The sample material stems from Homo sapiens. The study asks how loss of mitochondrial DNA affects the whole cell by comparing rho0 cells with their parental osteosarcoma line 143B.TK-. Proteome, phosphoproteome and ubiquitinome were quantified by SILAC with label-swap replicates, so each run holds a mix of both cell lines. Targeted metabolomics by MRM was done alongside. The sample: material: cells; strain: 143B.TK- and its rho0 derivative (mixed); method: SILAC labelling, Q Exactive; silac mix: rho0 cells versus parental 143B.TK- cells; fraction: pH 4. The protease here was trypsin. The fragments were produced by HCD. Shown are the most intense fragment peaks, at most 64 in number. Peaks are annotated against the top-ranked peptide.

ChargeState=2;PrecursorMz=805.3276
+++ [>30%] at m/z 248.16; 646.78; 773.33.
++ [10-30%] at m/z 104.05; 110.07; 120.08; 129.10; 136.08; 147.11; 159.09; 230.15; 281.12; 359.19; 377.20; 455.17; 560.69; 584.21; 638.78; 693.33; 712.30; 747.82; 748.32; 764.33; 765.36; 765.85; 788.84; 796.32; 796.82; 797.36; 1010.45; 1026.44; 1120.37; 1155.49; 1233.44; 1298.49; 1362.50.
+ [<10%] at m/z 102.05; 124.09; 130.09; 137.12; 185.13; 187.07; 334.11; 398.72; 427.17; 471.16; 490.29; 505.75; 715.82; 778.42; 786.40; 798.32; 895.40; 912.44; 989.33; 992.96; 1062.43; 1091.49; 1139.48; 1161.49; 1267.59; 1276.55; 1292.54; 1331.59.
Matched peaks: 147.11 = y1, 248.16 = y2, 377.20 = y3, 490.29 = y4, 1026.44 = y8, 1155.49 = y9, 1292.54 = y10, 646.78 = y10++, 712.30 = y11++, 747.82 = y12++, 187.07 = b2, 455.17 = b4, 584.21 = b5, 989.33 = b8, 1120.37 = b9, 560.69 = b9++, 1233.44 = b10, 1362.50 = b11, 129.10 = y1-H2O, 130.09 = y1-NH3, 230.15 = y2-H2O, 359.19 = y3-H2O, 1091.49 = y9-CH4SO, 715.82 = y12-CH4SO++, 1298.49 = b11-CH4SO, 427.17 = a4, 773.33 = p-CH4SO++, 796.32 = p-H2O++, 796.82 = p-NH3++, 102.05 = imm. E, 104.05 = imm. M, 110.07 = imm. H, 748.32 = y12++ isotope
Possible identities:
  DAMHEM(+15.99)EEMIETK [likely]
  DAMHEMEEM(+15.99)IETK [unlikely]
The fragments leave the site open.
From protein: Nucleolar protein 14 (NOP14, P78316) | Position in protein: 523-535 | Taxon: Homo sapiens | Observed mass: 1608.641 Da